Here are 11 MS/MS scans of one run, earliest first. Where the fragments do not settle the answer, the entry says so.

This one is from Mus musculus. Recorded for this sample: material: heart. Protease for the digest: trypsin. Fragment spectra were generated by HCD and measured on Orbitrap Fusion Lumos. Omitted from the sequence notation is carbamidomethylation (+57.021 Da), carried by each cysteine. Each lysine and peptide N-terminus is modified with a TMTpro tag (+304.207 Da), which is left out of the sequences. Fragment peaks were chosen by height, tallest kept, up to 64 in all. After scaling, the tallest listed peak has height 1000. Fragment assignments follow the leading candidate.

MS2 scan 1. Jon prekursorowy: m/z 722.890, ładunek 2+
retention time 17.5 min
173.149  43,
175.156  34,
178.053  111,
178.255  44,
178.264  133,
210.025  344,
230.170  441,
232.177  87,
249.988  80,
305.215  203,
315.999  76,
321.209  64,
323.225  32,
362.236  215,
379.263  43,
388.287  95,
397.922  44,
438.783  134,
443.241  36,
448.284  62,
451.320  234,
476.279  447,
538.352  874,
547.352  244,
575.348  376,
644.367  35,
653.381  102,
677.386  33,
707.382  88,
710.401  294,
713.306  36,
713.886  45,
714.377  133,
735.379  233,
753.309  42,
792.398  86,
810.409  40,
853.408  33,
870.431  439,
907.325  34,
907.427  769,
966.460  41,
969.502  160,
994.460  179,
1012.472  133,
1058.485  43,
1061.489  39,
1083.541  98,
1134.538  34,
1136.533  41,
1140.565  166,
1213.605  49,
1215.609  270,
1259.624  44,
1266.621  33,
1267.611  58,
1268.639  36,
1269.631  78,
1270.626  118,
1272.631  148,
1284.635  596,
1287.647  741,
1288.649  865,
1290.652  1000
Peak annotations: y1 (451.32), y2 (538.35), y3 (653.38), y4 (710.40), y5 (870.43), y6 (969.50), y7 (1083.54), b1 (362.24), b2 (476.28), b3 (575.35), b4 (735.38), b5 (792.40), b6 (907.43), b7 (994.46), y5-NH3 (853.41), a2 (448.28), a3 (547.35), a4 (707.38), a7 (966.46), precursor-H2O(2+) (713.89), precursor-NH3(2+) (714.38), tag ion (305.22)
ID: GNVCGDSK
Reliability: 99%
Modifications: only the fixed ones
Cleavages seen: 7 of 7
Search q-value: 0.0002
Residues the ladder does not order: none

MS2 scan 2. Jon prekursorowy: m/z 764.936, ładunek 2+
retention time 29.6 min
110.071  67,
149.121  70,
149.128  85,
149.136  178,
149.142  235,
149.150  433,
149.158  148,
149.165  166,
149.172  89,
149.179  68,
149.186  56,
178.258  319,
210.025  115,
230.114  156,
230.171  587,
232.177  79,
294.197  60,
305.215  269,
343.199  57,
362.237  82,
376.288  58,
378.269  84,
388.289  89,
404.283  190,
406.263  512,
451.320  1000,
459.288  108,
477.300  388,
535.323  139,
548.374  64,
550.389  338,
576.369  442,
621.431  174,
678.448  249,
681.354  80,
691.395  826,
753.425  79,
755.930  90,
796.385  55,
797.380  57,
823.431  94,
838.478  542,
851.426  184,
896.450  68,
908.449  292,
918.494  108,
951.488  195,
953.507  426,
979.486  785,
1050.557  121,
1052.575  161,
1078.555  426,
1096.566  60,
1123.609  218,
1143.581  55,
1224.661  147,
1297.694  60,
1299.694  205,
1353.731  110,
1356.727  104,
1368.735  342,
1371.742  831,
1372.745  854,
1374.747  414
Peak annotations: y1 (451.32), y2 (550.39), y3 (621.43), y4 (678.45), y5 (838.48), y6 (953.51), y7 (1052.58), y8 (1123.61), b1 (406.26), b2 (477.30), b3 (576.37), b4 (691.40), b5 (851.43), b6 (908.45), b7 (979.49), b8 (1078.56), b2-H2O (459.29), a1 (378.27), a3 (548.37), a5 (823.43), a7 (951.49), a8 (1050.56), precursor-H2O(2+) (755.93), tag ion (305.22)
ID: TAVDCGAVK
Reliability: 99%
Modifications: only the fixed ones
Cleavages seen: 8 of 8
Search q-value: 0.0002
Residues the ladder does not order: none

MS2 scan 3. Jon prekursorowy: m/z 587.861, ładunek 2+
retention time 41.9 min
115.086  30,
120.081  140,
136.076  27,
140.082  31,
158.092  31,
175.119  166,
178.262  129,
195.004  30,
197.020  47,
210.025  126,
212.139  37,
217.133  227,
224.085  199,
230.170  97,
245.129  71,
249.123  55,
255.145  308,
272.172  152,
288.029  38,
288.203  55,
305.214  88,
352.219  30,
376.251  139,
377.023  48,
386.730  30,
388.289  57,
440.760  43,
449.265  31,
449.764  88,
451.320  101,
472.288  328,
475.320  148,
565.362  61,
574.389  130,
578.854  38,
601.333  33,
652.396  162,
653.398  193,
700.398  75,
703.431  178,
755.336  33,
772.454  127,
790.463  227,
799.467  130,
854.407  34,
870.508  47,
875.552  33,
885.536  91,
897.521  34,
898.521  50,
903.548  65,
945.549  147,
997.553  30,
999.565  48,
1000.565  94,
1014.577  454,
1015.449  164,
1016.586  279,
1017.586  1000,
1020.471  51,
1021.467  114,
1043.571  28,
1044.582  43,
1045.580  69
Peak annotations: y1 (175.12), y2 (272.17), y4 (472.29), y5 (601.33), y6 (700.40), y7 (799.47), b1 (376.25), b2 (475.32), b3 (574.39), b4 (703.43), b5 (790.46), b6 (903.55), y1-NH3 (158.09), y2-NH3 (255.15), b5-H2O (772.45), b6-H2O (885.54), a6 (875.55), precursor-H2O(2+) (578.85), tag ion (305.21)
ID: AVVESLPR
Reliability: 99%
Modifications: only the fixed ones
Cleavages seen: 7 of 7
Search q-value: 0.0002
Residues the ladder does not order: none

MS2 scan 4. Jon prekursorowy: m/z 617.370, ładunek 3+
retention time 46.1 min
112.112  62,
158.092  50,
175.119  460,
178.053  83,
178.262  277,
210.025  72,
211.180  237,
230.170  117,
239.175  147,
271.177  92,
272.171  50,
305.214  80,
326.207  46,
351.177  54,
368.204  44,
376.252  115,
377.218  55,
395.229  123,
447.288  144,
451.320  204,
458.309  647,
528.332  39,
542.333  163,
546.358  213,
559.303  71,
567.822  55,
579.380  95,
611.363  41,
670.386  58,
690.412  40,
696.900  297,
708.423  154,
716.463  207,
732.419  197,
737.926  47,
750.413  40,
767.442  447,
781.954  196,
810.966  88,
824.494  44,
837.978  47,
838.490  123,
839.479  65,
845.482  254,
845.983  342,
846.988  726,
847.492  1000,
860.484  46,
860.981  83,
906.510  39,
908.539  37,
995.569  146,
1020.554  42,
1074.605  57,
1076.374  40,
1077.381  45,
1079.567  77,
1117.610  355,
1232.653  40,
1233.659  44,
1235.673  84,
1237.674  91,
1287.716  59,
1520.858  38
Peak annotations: y1 (175.12), y4 (458.31), y6 (670.39), y7 (767.44), y10(2+) (567.82), y14(2+) (737.93), b1 (376.25), b2 (447.29), b3 (546.36), b5 (716.46), b8(2+) (542.33), b11(2+) (696.90), b12(2+) (732.42), b13(2+) (781.95), b14(2+) (838.49), y1-NH3 (158.09), y2-NH3 (271.18), y7-NH3 (750.41), y8-NH3 (906.51), y9-NH3 (1020.55), y10-NH3 (1117.61), y12-NH3 (1287.72), precursor-H2O(3+) (611.36), internal PNR (368.20), tag ion (305.21)
ID: AAVAVPNRPPDAVLR
Reliability: 99%
Modifications: only the fixed ones
Cleavages seen: 10 of 14
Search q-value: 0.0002
Residues the ladder does not order: A4-V5, P6-R8, P10-D11

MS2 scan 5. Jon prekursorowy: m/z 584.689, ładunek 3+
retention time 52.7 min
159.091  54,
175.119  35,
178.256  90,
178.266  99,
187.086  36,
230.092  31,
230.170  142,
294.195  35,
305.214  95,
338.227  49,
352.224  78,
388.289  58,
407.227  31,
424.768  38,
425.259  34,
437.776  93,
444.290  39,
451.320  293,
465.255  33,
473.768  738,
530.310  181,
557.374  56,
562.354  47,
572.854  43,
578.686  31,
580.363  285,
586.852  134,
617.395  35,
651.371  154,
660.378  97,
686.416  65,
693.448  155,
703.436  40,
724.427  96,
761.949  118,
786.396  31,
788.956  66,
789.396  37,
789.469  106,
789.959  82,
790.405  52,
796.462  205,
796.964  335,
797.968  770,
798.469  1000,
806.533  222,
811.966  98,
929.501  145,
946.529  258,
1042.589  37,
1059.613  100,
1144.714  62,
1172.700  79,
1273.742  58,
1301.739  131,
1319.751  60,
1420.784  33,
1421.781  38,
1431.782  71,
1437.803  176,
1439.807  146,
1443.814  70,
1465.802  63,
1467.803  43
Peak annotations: y1 (451.32), y2 (580.36), y3 (693.45), y4 (806.53), b3 (703.44), b3(2+) (352.22), b5 (946.53), b5(2+) (473.77), b6 (1059.61), b6(2+) (530.31), b7 (1172.70), b7(2+) (586.85), b8 (1301.74), b8(2+) (651.37), y2-H2O (562.35), y8-H2O (1273.74), b2-NH3 (557.37), b3-NH3 (686.42), b5-NH3 (929.50), b5-NH3(2+) (465.26), b6-NH3 (1042.59), precursor-H2O(3+) (578.69), tag ion (305.21)
ID: RIEQDLLEK
Reliability: 99%
Modifications: only the fixed ones
Cleavages seen: 5 of 8
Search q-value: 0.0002
Residues the ladder does not order: R1-E3, Q4-D5

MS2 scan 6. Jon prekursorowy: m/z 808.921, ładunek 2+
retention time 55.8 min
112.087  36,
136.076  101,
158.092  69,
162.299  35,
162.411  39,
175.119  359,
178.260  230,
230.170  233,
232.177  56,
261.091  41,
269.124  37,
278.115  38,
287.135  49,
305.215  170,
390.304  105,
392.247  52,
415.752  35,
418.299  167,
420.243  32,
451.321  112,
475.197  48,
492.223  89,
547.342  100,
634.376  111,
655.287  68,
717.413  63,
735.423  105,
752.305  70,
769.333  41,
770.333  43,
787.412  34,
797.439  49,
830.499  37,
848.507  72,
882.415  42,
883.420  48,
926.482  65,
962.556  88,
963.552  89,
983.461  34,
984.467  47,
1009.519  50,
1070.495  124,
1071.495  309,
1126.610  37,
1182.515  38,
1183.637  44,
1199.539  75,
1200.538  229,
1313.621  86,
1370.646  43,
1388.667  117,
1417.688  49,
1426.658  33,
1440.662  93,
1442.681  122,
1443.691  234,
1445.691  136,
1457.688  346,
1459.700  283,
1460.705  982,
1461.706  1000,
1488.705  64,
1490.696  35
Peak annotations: y1 (175.12), y4 (492.22), y5 (655.29), y6 (769.33), y7 (882.42), y8 (983.46), y9 (1070.50), y10 (1199.54), b1 (418.30), b2 (547.34), b3 (634.38), b4 (735.42), b5 (848.51), b6 (962.56), y1-NH3 (158.09), y2-NH3 (287.14), y4-NH3 (475.20), y6-NH3 (752.31), y10-NH3 (1182.52), b4-H2O (717.41), b5-H2O (830.50), a1 (390.30), imm. R-NH3 (112.09), imm. Y (136.08), tag ion (305.22), y7+i (883.42), b6+i (963.55)
ID: LESTLNYGMER
Reliability: 99%
Modifications: only the fixed ones
Cleavages seen: 8 of 10
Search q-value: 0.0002
Residues the ladder does not order: G8-E10

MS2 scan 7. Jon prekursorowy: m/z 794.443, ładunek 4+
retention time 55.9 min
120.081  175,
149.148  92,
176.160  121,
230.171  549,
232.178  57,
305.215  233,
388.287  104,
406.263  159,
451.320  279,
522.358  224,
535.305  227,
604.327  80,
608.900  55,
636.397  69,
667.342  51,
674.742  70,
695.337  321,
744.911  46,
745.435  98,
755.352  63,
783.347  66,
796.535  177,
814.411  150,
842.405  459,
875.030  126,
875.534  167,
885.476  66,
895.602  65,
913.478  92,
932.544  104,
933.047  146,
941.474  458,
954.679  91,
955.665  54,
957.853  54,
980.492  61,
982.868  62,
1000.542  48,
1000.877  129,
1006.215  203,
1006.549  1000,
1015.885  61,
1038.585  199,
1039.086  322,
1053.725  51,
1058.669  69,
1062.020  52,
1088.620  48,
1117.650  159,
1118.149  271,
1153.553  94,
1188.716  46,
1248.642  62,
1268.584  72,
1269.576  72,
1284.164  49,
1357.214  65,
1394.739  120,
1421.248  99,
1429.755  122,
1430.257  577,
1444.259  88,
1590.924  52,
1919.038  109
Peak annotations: y1 (451.32), y2 (522.36), y4 (1053.73), y5(2+) (608.90), y8(3+) (636.40), y9(3+) (674.74), y11(2+) (1117.65), y11(3+) (745.44), b1 (406.26), b2 (535.31), b3 (695.34), b4 (842.41), b5 (941.47), b7 (1153.55), b8 (1268.58), a3 (667.34), a4 (814.41), a5 (913.48), imm. F (120.08), tag ion (305.22), y11(2+)+i (1118.15)
ID: TECFVPDDKEEYVKAK
Reliability: 99%
Modifications: only the fixed ones
Cleavages seen: 11 of 15
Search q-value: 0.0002
Residues the ladder does not order: P6-D7, K9-E11, V13-K14

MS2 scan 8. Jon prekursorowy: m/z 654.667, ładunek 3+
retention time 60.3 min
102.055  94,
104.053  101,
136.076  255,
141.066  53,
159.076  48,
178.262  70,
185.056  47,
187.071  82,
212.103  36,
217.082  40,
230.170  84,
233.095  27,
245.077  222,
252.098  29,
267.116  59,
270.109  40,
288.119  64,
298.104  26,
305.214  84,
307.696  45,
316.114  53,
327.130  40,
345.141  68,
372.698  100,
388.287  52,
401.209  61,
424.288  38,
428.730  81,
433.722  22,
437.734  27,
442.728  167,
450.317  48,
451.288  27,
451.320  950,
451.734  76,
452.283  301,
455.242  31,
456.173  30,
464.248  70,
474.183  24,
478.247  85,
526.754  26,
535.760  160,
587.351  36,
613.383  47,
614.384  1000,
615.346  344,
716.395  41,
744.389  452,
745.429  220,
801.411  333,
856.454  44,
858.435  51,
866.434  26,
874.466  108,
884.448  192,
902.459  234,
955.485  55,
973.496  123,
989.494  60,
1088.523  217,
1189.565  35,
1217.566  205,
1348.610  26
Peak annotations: y1 (451.32), y2 (614.38), y2(2+) (307.70), y3 (745.43), y4 (874.47), y4(2+) (437.73), y5 (989.49), b1 (452.28), b2 (615.35), b3 (744.39), b4 (801.41), b5 (902.46), b6 (973.50), b7 (1088.52), b8 (1217.57), b9 (1348.61), y4-H2O (856.45), y4-H2O(2+) (428.73), b5-H2O (884.45), b6-H2O (955.49), a1 (424.29), a2 (587.35), a3 (716.40), a8 (1189.57), internal GT-H2O (141.07), internal GT (159.08), internal EG (187.07), internal DE-CO (217.08), internal DE (245.08), internal EGT-H2O (270.11), internal EGT (288.12), internal ADE-H2O (298.10), internal ADE (316.11), internal GTAD (345.14), imm. E (102.06), imm. M (104.05), imm. Y (136.08), tag ion (305.21)
ID: FYEGTADEMYK
Reliability: 99%
Modifications: only the fixed ones
Cleavages seen: 10 of 10
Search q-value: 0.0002
Residues the ladder does not order: none

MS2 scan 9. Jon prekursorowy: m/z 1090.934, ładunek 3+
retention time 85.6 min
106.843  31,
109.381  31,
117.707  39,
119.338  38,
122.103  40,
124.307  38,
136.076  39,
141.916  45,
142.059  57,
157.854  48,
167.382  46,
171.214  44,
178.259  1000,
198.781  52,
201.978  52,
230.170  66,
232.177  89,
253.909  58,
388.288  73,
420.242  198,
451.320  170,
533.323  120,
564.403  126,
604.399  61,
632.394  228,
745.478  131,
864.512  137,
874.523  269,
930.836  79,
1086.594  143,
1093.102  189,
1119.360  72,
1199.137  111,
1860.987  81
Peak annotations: y1 (451.32), y2 (564.40), y5 (864.51), y17(2+) (1093.10), y19(2+) (1199.14), b1 (420.24), b2 (533.32), b3 (632.39), b4 (745.48), b5 (874.52), b7 (1086.59), a3 (604.40), imm. Y (136.08)
ID: DLVIEPDVRPAFSSYSVQVGQDLK
Reliability: 90%
Modifications: only the fixed ones
Cleavages seen: 9 of 23
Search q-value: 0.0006
Residues the ladder does not order: P6-D7, V8-V19, G20-D22

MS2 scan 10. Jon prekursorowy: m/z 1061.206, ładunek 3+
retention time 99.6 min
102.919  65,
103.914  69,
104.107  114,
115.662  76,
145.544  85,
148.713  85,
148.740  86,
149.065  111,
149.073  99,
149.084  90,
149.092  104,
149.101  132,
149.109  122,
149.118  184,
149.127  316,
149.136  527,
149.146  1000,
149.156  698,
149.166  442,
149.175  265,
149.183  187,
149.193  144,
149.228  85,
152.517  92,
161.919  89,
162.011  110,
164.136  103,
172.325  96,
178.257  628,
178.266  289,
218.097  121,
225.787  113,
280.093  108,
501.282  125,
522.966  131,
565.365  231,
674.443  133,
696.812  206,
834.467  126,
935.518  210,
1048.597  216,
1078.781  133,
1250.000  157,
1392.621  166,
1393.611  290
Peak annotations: y11 (1392.62), y11(2+) (696.81), b2 (565.37), b5 (834.47), b6 (935.52), b7 (1048.60)
ID: IFPGDTILETGEVIPPM[Oxidation]RDFPDQHH
Reliability: 60%
Also possible: other [40%]

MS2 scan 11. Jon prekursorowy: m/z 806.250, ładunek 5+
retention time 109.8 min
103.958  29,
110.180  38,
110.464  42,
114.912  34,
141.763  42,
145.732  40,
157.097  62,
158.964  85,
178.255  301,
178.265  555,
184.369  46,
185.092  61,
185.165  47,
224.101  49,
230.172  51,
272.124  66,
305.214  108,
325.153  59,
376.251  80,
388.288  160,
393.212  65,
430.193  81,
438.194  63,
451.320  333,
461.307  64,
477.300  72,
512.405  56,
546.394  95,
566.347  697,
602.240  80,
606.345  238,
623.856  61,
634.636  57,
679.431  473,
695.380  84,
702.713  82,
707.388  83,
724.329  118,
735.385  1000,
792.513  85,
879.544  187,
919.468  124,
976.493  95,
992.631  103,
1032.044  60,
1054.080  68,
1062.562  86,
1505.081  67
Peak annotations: y1 (451.32), y2 (566.35), y3 (679.43), y4 (792.51), y5 (879.54), y6 (992.63), b1 (376.25), b2 (477.30), b3 (606.35), b4 (735.39), b6 (919.47), b7 (976.49), b15(2+) (1062.56), a4 (707.39), internal GV (157.10), internal PS (185.09), internal SDQV (430.19), internal IK (546.39), tag ion (305.21)
ID: ATEEPSGTGSDELIKSDQVNGVLVLSLLDK
Reliability: 90%
Modifications: only the fixed ones
Cleavages seen: 13 of 29
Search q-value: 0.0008
Residues the ladder does not order: P5-S6, T8-K15, S16-V24